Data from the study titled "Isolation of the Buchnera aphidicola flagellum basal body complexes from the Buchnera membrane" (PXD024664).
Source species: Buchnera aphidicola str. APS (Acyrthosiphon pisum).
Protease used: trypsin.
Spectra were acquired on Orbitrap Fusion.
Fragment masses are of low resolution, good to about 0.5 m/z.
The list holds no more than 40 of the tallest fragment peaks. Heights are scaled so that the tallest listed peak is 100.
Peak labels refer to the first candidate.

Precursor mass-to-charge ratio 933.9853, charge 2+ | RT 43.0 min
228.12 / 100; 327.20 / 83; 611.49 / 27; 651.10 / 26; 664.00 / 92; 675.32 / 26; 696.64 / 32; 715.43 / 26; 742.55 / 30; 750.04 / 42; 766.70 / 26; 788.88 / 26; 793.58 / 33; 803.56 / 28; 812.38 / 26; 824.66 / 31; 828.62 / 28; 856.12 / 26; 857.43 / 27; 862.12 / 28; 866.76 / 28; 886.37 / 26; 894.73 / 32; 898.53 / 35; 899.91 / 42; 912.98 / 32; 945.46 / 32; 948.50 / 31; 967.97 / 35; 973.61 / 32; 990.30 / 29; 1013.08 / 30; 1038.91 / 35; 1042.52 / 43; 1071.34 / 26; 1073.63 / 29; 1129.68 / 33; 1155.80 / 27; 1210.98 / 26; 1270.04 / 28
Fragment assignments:
y5: 611.49
y7 +MD: 857.43
y9 +AN: 1042.52
y10 +L: 1155.80
b2 +LN: 228.12
b3 +V: 327.20
Likeliest peptide: LNVIASNLANMDSTIYK - fairly confident, 90%
Calculated monoisotopic mass: 1865.9557 Da; Precursor error: +0.2 ppm; Matched intensity: 22%; Protein match: Flagellar basal-body rod protein FlgC (flgC, P57420); Protein positions: 21-37; Order not fixed by the main ion series: L1-N2, I4-N7, A9-N10, M11-D12, S13-K17